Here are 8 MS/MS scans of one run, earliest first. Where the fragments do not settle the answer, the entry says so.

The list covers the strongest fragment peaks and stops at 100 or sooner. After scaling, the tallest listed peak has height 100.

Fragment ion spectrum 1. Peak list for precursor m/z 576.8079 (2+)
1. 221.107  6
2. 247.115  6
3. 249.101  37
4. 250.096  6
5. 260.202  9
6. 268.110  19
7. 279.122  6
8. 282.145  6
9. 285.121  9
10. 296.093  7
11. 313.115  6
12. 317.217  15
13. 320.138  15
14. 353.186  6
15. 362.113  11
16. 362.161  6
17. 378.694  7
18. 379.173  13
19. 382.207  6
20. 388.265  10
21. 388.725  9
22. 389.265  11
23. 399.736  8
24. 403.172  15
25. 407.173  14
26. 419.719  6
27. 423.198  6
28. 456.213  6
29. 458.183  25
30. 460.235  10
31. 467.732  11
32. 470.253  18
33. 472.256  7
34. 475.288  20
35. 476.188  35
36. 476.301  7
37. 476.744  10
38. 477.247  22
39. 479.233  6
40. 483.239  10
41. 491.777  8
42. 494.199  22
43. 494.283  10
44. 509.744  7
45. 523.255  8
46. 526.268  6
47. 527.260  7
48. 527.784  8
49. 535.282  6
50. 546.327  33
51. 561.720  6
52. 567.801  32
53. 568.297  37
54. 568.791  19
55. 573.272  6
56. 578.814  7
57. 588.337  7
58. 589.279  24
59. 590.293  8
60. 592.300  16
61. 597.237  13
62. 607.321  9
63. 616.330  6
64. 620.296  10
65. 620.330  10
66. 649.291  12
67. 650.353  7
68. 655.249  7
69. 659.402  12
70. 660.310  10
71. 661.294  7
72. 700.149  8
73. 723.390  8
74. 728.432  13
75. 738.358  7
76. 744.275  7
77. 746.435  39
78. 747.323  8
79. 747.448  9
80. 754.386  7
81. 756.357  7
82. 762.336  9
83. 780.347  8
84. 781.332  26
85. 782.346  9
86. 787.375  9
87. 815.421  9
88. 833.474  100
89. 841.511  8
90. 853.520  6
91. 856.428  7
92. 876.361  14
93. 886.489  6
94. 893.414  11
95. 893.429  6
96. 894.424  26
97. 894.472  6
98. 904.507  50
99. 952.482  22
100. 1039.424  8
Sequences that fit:
1. (-18.01)-EHASSLASAGLK (prob. 0.75)
Neutral mass: 1151.601 Da
Peaks accounted for:
317.217: y3 +GLK
475.288: y5 +SA
546.327: y6 +A
659.402: y7 +L
746.435: y8 +S
833.474: y9 +S
904.507: y10 +A
249.101: b2 +(-18.01)-EH
320.138: b3 +A
407.173: b4 +S
494.199: b5 +S
893.414: b10
728.432: y8-H2O
886.489: y10-H2O
476.188: b5-H2O
589.279: b6-H2O
660.310: b7-H2O
221.107: a2
379.173: a4
567.801: p-H2O++
568.297: p-NH3++

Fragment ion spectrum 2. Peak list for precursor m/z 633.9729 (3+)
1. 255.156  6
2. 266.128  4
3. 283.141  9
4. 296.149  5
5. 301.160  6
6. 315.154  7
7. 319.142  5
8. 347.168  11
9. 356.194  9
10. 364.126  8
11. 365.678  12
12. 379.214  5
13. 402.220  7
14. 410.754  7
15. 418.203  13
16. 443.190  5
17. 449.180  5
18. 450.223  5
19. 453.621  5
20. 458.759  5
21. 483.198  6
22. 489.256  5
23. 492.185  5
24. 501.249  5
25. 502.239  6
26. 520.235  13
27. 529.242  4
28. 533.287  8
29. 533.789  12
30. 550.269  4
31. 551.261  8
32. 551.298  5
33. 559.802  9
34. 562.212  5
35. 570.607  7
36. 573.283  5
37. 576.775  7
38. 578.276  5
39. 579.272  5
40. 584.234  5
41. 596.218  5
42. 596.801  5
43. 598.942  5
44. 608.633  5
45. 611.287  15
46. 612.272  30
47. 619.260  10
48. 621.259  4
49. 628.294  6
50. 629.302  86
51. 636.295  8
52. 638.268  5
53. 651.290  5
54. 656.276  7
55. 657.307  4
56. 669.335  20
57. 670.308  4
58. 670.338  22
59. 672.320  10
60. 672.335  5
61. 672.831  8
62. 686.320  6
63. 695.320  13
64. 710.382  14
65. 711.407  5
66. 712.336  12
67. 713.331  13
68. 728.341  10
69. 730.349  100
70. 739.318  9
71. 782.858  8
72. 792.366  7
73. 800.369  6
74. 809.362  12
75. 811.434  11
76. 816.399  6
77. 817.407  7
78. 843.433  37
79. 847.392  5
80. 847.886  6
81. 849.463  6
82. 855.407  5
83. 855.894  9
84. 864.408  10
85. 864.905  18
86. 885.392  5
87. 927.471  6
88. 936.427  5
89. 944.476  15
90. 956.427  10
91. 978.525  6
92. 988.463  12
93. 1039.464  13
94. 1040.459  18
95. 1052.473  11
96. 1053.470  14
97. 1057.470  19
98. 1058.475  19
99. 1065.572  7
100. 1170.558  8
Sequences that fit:
1. ATQQQHDFTLTQT(-18.01)ADGR (prob. 0.90)
Precursor mass error: +5.1 ppm
Backbone bonds with an ion: 11 of 16
Neutral mass: 1898.897 Da
Peaks accounted for:
347.168: y3 +DGR
418.203: y4 +A
501.249: y5 +T(-18.01)
629.302: y6 +Q
315.154: y6++
730.349: y7 +T
365.678: y7++
843.433: y8 +L
944.476: y9 +T
672.320: y12++ +HDF
800.369: y14++ +QQ
864.408: y15++ +Q
809.362: b7
956.427: b8 +F
1057.470: b9 +T
529.242: b9++
1170.558: b10 +L
636.295: b11++ +T
611.287: y6-H2O
612.272: y6-NH3
712.336: y7-H2O
713.331: y7-NH3
855.407: y15-H2O++
855.894: y15-NH3++
283.141: b3-H2O
1039.464: b9-H2O
1040.459: b9-NH3
520.235: b9-H2O++
576.775: b10-H2O++
628.294: p-NH3+++
864.905: y15++ isotope
1058.475: b9 isotope

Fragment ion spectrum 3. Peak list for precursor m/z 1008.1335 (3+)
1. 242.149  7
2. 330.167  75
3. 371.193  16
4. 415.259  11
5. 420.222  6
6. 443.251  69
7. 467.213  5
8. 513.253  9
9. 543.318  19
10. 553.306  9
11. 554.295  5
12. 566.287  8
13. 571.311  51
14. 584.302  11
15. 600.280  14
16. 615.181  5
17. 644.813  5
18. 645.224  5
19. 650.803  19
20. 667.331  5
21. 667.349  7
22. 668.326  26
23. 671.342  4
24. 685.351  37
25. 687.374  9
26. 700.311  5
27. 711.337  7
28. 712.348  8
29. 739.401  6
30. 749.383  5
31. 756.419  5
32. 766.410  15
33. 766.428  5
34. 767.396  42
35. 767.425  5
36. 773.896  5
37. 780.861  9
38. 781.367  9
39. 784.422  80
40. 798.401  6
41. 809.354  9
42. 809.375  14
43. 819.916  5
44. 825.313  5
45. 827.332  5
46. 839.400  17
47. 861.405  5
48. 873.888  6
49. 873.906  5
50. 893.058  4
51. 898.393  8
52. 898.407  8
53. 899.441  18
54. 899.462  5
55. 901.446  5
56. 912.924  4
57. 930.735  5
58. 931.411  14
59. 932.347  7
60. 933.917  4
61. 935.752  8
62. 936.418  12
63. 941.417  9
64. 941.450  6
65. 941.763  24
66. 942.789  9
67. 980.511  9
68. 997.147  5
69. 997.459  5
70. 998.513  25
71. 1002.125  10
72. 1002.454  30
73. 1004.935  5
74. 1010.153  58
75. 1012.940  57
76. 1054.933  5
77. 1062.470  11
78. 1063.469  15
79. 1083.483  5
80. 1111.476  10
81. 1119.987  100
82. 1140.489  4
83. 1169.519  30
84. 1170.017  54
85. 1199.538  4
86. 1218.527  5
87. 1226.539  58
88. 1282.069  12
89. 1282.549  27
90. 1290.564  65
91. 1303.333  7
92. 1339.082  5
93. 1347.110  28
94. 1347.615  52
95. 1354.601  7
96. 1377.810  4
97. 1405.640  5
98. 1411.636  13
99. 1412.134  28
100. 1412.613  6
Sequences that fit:
1. SIEIQNVDVYDEGPYTC(+71.04)SVQTDNHPK (prob. 0.99)
Precursor mass error: +4.1 ppm
Backbone bonds with an ion: 17 of 25
Neutral mass: 3021.379 Da
Specificity: one end was not made by the enzyme
Peaks accounted for:
711.337: y6
839.400: y7 +Q
513.253: y9++ +SV
1199.538: y10 +C(+71.04)
600.280: y10++
650.803: y11++ +T
780.861: y13++ +PY
809.375: y14++ +G
873.888: y15++ +E
931.411: y16++ +D
1012.940: y17++ +Y
1062.470: y18++ +V
1119.987: y19++ +D
1169.519: y20++ +V
1226.539: y21++ +N
1290.564: y22++ +Q
1347.110: y23++ +I
898.407: y23+++
1411.636: y24++ +E
330.167: b3 +SIE
443.251: b4 +I
571.311: b5 +Q
685.351: b6 +N
784.422: b7 +V
899.441: b8 +D
998.513: b9 +V
1405.640: b12 +YDE
1111.476: y19-NH3++
1282.069: y22-NH3++
553.306: b5-H2O
667.349: b6-H2O
668.326: b6-NH3
766.410: b7-H2O
767.396: b7-NH3
980.511: b9-H2O
415.259: a4
1002.125: p-H2O+++
1002.454: p-NH3+++
242.149: int IQ
371.193: int EIQ
781.367: y13++ isotope
1170.017: y20++ isotope
1347.615: y23++ isotope
1412.134: y24++ isotope

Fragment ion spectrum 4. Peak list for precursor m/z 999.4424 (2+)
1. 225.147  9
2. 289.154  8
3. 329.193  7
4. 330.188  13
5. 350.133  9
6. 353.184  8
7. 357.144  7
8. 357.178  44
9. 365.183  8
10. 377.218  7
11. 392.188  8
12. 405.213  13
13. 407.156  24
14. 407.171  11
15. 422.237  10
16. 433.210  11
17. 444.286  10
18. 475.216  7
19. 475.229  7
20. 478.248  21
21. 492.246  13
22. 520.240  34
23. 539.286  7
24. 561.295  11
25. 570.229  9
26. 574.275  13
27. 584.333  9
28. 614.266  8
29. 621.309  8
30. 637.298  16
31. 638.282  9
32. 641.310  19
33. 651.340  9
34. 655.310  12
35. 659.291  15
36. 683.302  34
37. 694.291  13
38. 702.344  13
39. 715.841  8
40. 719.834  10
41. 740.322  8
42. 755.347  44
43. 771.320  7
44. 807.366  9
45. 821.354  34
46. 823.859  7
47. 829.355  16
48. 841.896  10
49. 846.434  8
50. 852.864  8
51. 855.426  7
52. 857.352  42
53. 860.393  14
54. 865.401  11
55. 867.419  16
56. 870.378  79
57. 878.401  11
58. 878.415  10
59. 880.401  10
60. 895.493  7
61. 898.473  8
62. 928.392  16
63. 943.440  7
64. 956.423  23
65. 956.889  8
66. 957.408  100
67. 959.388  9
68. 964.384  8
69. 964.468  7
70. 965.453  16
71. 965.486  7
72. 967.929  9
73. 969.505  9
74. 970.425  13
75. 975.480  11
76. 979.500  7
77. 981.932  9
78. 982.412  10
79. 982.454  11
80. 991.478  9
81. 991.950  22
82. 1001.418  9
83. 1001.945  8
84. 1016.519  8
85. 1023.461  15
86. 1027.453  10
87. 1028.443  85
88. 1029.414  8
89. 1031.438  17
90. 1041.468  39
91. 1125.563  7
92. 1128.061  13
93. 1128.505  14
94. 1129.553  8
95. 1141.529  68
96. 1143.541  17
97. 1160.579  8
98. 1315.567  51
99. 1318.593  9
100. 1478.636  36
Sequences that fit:
1. DAGIYYC(+71.04)LASN(+0.98)NYGM(+15.99)VR (prob. 0.95)
Precursor mass error: +2.2 ppm
Backbone bonds with an ion: 10 of 16
Neutral mass: 1996.870 Da
Peaks accounted for:
478.248: y4
641.310: y5 +Y
755.347: y6 +N
870.378: y7 +N(+0.98)
957.408: y8 +S
1028.443: y9 +A
1141.529: y10 +L
1315.567: y11 +C(+71.04)
1478.636: y12 +Y
821.354: y13++ +Y
357.178: b4
520.240: b5 +Y
683.302: b6 +Y
857.352: b7 +C(+71.04)
970.425: b8 +L
1041.468: b9 +A
1128.505: b10 +S
1023.461: b9-H2O
492.246: a5
655.310: a6
829.355: a7
405.213: int AGIY
614.266: int IYYC(+71.04)

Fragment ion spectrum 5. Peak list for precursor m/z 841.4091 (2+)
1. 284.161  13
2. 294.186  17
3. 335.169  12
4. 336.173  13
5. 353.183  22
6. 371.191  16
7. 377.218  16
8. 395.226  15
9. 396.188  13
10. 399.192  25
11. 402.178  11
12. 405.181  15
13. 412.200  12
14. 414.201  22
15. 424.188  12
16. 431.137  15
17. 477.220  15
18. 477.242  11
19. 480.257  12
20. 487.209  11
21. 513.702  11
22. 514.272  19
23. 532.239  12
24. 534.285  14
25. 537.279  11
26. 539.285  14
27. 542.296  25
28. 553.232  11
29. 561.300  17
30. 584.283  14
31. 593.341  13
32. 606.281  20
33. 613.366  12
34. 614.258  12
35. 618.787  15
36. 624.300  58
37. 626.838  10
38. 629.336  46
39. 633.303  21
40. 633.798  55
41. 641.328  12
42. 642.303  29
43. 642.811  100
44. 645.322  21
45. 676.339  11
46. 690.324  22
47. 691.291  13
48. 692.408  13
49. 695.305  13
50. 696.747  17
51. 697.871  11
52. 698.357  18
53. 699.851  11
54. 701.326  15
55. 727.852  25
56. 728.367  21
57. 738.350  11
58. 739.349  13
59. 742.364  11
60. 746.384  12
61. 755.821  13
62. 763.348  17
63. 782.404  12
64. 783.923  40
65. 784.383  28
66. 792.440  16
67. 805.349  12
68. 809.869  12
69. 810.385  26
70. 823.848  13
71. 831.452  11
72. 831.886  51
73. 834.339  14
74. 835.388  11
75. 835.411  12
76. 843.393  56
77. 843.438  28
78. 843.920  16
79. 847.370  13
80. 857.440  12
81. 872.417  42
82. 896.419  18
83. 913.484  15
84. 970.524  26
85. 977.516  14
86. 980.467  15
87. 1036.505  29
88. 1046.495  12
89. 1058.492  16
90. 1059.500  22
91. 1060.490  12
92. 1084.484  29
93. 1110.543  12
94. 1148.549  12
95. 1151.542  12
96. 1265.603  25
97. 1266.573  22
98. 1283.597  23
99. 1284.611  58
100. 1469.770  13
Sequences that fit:
1. STLN(-17.03)PQWNESFTFK (prob. 0.35)
Neutral mass: 1680.804 Da
Peaks accounted for:
294.186: y2 +FK
395.226: y3 +T
542.296: y4 +F
629.336: y5 +S
872.417: y7 +NE
1058.492: y8 +W
1283.597: y10 +PQ
642.303: y10++
399.192: b4
624.300: b6 +PQ
810.385: b7 +W
377.218: y3-H2O
1265.603: y10-H2O
1266.573: y10-NH3
633.303: y10-H2O++
633.798: y10-NH3++
738.350: y12-H2O++
284.161: b3-H2O
606.281: b6-H2O
371.191: a4
412.200: int PQW

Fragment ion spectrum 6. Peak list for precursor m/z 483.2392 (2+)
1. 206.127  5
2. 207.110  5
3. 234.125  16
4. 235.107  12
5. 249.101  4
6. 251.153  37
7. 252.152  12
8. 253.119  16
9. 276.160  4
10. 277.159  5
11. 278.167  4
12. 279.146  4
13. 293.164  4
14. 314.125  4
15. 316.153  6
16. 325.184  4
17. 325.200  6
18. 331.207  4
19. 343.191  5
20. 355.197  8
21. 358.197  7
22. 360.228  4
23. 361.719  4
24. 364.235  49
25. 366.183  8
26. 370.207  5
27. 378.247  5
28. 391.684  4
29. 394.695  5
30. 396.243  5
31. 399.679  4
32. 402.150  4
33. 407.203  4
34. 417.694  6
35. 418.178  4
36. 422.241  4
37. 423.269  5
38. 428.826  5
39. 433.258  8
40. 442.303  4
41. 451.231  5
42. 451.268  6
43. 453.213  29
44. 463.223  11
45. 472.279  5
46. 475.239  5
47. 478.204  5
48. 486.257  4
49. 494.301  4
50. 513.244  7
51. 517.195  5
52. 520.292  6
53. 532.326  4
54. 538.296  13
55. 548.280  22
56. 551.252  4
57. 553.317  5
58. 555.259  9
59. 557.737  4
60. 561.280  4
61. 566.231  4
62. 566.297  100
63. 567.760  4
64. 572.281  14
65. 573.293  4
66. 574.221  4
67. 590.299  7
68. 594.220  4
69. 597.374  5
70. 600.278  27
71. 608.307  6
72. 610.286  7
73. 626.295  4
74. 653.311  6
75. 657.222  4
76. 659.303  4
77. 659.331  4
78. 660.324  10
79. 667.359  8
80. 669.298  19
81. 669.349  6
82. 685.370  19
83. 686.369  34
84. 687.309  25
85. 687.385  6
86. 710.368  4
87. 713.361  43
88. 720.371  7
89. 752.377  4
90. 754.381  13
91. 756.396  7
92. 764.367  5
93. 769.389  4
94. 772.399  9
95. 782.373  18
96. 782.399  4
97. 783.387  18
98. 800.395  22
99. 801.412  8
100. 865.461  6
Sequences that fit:
1. LHISDFSF (prob. 0.99)
Precursor mass error: -1.6 ppm
Backbone bonds with an ion: 6 of 7
Neutral mass: 964.464 Da
Specificity: one end was not made by the enzyme
Peaks accounted for:
253.119: y2 +SF
251.153: b2 +LH
364.235: b3 +I
451.268: b4 +S
566.297: b5 +D
713.361: b6 +F
800.395: b7 +S
235.107: y2-H2O
417.694: y7-H2O++
433.258: b4-H2O
548.280: b5-H2O
423.269: a4
538.296: a5
685.370: a6
772.399: a7
316.153: int ISD
453.213: int HISD
463.223: int ISDF

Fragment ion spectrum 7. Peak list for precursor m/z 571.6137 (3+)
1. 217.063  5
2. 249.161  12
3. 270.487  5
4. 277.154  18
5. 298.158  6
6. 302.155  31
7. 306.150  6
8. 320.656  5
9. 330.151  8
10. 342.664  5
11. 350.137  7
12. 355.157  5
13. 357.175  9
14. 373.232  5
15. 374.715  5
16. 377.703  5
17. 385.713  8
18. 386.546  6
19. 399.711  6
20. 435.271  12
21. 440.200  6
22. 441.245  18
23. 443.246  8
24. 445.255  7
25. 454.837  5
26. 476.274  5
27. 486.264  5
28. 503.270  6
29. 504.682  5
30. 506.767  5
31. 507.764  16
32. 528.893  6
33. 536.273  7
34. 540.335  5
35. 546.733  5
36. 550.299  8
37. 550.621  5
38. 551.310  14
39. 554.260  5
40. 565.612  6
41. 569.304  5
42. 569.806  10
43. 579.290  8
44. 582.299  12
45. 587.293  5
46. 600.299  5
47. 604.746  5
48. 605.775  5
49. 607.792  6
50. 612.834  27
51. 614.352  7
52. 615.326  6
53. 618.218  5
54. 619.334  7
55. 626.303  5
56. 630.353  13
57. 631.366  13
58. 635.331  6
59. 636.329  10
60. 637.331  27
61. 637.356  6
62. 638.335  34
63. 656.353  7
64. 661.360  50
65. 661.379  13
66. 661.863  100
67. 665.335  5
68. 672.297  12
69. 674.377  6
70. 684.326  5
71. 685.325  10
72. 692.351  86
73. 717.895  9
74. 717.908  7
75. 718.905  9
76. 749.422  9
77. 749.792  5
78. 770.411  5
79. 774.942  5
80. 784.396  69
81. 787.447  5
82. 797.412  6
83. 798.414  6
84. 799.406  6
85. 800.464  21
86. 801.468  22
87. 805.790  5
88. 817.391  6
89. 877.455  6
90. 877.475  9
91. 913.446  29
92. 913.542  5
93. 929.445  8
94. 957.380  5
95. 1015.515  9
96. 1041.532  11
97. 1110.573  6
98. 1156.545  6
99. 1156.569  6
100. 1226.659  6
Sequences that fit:
1. (+27.99)-MGIGGLDKEFSDIFR (prob. 0.85)
Precursor mass error: -2.7 ppm
Backbone bonds with an ion: 10 of 14
Neutral mass: 1711.819 Da
Peaks accounted for:
435.271: y3 +IFR
550.299: y4 +D
637.331: y5 +S
784.396: y6 +F
913.446: y7 +E
1041.532: y8 +K
1156.569: y9 +D
635.331: y10++ +L
692.351: y12++ +GG
217.063: b2 +(+27.99)-MG
330.151: b3 +I
672.297: b7
929.445: b9 +KE
302.155: a3
565.612: p-H2O+++
350.137: int FSD

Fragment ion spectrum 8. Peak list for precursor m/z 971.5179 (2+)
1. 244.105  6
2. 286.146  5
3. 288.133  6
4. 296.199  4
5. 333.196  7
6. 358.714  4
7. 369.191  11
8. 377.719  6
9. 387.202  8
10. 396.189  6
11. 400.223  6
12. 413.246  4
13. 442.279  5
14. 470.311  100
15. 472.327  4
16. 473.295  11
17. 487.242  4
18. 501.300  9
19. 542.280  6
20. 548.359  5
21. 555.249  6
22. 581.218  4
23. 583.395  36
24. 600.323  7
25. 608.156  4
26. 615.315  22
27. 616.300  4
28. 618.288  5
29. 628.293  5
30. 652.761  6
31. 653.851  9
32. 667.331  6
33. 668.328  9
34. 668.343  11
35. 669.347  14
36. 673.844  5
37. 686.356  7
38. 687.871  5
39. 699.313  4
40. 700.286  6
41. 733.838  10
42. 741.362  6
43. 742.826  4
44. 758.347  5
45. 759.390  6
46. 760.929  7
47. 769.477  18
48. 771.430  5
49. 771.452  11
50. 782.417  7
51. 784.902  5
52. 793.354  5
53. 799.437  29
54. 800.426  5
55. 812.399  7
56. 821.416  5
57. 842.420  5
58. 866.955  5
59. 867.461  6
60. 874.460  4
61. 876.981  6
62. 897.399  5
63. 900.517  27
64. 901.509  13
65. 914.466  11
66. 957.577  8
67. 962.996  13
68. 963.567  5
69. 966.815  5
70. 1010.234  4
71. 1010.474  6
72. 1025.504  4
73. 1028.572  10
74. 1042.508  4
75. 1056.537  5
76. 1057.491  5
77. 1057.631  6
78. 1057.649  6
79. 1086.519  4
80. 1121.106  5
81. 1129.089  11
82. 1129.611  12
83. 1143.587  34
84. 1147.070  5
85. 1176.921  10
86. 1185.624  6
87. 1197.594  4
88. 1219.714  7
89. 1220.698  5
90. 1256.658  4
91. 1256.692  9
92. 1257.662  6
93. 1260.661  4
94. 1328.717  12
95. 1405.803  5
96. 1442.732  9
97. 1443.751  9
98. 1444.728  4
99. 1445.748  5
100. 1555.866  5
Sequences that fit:
1. WTVLDAIDQMWLPVVR (prob. 0.99)
Precursor mass error: +1.5 ppm
Backbone bonds with an ion: 11 of 15
Neutral mass: 1941.021 Da
Specificity: one end was not made by the enzyme
Peaks accounted for:
470.311: y4
583.395: y5 +L
769.477: y6 +W
900.517: y7 +M
1028.572: y8 +Q
1143.587: y9 +D
1256.692: y10 +I
1442.732: y12 +DA
288.133: b2 +WT
387.202: b3 +V
615.315: b5 +LD
686.356: b6 +A
799.437: b7 +I
914.466: b8 +D
1042.508: b9 +Q
369.191: b3-H2O
668.343: b6-H2O
1025.504: b9-NH3
962.996: p-NH3++
296.199: int PVV

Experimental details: The sample is from Homo sapiens. Sample conditions: material: cerebral cortex; clinical group: chronic traumatic encephalopathy; extract: sarkosyl-insoluble fraction. The proteins had been digested by trypsin. Tandem mass spectra were obtained on timsTOF Pro.